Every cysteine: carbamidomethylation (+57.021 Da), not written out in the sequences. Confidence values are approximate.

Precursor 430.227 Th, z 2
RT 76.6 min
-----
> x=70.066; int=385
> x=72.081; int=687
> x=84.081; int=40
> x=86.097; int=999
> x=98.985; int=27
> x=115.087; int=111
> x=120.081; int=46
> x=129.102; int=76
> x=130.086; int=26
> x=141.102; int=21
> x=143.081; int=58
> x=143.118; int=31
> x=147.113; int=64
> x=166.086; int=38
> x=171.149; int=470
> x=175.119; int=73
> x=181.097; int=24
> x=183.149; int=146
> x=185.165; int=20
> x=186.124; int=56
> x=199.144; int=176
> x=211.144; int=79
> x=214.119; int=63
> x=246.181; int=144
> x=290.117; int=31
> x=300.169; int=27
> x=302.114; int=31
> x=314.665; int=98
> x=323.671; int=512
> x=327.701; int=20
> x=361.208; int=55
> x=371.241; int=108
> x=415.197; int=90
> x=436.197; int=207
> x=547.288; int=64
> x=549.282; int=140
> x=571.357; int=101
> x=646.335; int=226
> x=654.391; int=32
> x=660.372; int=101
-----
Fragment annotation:
immonium L/I	86.10
y5^2+	323.67
immonium P	70.07
y5	646.34
y3	436.20
int(LP-CO)	183.15
y4	549.28
y5-H2O^2+	314.67
int(LP)	211.14
y1	175.12
b2	214.12
a2	186.12
Proposed sequence: [+43.0058]-GLPLTCR (prob. 0.80)
Neutral mass: 858.439 Da

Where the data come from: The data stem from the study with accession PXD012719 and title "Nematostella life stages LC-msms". The sample was sourced from Nematostella vectensis. Protease used: trypsin. Spectra from Q Exactive, fragmentation method HCD.